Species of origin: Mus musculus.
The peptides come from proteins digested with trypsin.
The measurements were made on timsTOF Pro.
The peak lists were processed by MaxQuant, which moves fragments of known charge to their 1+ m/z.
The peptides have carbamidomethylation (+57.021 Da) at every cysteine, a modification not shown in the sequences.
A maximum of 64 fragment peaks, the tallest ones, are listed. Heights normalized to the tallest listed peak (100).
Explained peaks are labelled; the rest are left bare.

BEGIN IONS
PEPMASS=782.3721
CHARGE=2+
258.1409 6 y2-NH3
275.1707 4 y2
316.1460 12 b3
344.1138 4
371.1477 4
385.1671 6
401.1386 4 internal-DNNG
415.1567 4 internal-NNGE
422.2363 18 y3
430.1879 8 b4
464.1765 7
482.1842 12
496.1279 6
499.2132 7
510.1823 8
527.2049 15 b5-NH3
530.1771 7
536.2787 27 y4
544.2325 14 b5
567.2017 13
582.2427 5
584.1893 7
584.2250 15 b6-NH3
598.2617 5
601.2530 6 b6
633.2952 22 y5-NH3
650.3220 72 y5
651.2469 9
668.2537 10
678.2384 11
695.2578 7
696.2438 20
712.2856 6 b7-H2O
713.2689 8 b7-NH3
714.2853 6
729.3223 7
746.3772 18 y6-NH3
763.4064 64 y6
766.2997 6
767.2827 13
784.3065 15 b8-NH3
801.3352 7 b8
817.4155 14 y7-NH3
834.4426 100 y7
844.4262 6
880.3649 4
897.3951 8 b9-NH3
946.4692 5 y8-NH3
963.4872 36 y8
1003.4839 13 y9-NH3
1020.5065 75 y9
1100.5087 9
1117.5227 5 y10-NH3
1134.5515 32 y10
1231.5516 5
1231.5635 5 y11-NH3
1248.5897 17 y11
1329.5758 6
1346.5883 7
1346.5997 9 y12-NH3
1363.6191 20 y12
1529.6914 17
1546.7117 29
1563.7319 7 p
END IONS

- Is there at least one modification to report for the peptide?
  No modification to report.

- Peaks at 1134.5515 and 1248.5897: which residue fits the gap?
  The difference is 114.0382, which corresponds to asparagine (N), residue mass 114.0429.

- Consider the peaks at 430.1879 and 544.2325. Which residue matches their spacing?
  Measured gap 114.0446 versus residue mass 114.0429: a match to asparagine (N).

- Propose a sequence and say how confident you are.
  - SLDNNGEALNNFQK: 0.99